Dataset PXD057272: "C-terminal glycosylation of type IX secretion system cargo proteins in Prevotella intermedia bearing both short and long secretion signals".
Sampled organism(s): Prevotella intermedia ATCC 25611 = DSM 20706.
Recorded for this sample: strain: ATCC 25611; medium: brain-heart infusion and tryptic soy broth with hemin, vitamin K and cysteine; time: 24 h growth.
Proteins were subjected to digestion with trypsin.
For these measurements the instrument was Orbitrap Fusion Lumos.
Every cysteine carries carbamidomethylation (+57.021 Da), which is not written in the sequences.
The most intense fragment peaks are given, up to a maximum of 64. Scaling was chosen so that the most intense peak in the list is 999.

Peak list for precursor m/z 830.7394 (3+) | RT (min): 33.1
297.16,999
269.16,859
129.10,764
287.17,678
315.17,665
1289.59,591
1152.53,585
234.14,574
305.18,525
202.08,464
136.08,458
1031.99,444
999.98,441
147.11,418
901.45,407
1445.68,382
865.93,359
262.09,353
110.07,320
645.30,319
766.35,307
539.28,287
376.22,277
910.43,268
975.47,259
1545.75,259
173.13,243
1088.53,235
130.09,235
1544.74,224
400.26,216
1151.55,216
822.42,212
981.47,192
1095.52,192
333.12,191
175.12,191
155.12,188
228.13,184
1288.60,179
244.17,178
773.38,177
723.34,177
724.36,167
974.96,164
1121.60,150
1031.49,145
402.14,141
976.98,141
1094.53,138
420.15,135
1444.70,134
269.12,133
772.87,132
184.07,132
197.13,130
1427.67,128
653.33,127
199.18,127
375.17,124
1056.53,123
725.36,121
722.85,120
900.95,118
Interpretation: GGSIINM(+15.99)ASVVGVHGNAGQ(+0.98)ANYAASK
How sure: 0.95
Not ruled out: none found
Mods: oxidation on M7 and deamidation on Q19
Backbone bonds with an ion: 21 of 25
Protein's organism: Prevotella intermedia
Assigned peaks: 147.11: y1 | 234.14: y2 | 305.18: y3 | 376.22: y4 | 539.28: y5 | 653.33: y6 | 724.36: y7 | 910.43: y9 | 981.47: y10 | 1095.52: y11 | 1152.53: y12 | 1289.59: y13 | 645.30: y13++ | 1445.68: y15 | 723.34: y15++ | 1544.74: y16 | 772.87: y16++ | 822.42: y17++ | 865.93: y18++ | 901.45: y19++ | 974.96: y20++ | 1031.99: y21++ | 1088.53: y22++ | 202.08: b3 | 315.17: b4 | 129.10: y1-H2O | 130.09: y1-NH3 | 287.17: y3-H2O | 1427.67: y15-H2O | 999.98: y21-CH4SO++ | 1056.53: y22-CH4SO++ | 184.07: b3-H2O | 297.16: b4-H2O | 228.13: int. IN | 262.09: int. NM(+15.99) | 333.12: int. NM(+15.99)A | 375.17: int. INM(+15.99) | 420.15: int. NM(+15.99)AS | 110.07: immonium H | 136.08: immonium Y | 773.38: y16++ iso1 | 975.47: y20++ iso1 | 1545.75: y16 iso1